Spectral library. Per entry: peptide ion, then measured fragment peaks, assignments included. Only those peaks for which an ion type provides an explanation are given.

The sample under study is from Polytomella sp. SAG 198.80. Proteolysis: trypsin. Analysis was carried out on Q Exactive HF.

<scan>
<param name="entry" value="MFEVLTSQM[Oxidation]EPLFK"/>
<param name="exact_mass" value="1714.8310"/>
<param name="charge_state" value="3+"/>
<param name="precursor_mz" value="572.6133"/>
<mz>120.080 129.101 130.086 147.112 251.119 279.116 294.179 342.200 358.210 376.185 407.260 408.153 504.314 507.225 615.353 780.389</mz>
<intensity>369 163 69 130 318 102 188 144 81 267 87 403 999 146 312 348</intensity>
<ion>"imm. F" "y1-H2O" "y1-NH3" "y1" "a2" "b2" "y2" "int. EVL" "int. PLF" "int. FEV" "y3" "b3" "y4" "b4" "y5-H2O" "y6"</ion>
</scan>
Probability: 99%

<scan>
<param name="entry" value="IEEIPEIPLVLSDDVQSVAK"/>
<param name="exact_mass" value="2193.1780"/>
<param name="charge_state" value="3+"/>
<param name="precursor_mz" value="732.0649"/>
<mz>129.102 130.086 147.113 201.123 215.139 218.150 243.134 310.212 318.091 340.188 372.177 404.250 485.259 532.305 582.313 711.357 746.396 824.439 861.420 903.479 948.460 1061.543</mz>
<intensity>44 22 53 22 74 32 122 63 47 160 275 62 85 80 85 254 185 619 187 346 999 947</intensity>
<ion>"y1-H2O" "y1-NH3" "y1" "y2-NH3" "a2" "y2" "b2" "int. PLV" "int. SDD" "int. EIP" "b3" "y4" "b4" "y5" "b5" "b6" "y7" "b7" "y8" "b8-H2O" "y9" "y10"</ion>
</scan>
Probability: 99%

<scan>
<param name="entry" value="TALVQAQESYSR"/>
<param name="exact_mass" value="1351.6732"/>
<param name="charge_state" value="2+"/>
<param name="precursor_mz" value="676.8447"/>
<mz>173.092 175.119 286.177 475.719 512.245 641.291 840.383 968.444 1049.501 1067.513 1180.587</mz>
<intensity>64 72 97 40 91 60 603 908 999 542 164</intensity>
<ion>"b2" "y1" "b3" "y8-H2O^2" "y4" "y5" "y7" "y8" "y9-H2O" "y9" "y10"</ion>
</scan>
Probability: 99%

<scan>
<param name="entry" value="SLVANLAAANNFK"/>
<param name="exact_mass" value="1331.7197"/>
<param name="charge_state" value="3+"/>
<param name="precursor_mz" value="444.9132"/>
<mz>120.080 129.102 147.112 173.128 201.122 282.180 285.155 294.180 299.172 300.190 327.202 368.193 371.226 391.198 408.220 485.269 505.241 522.266 593.302 598.351 664.338 735.370</mz>
<intensity>154 96 57 211 122 64 95 83 60 137 35 47 85 46 105 123 91 147 458 185 999 331</intensity>
<ion>"imm. F" "y1-H2O" "y1" "a2" "b2" "b3-H2O" "int. VAN" "y2" "int. ANL" "b3" "int. LAAA" "y7^2" "b4" "y3-NH3" "y3" "b5" "y4-NH3" "y4" "y5" "b6" "y6" "y7"</ion>
</scan>
Probability: 99%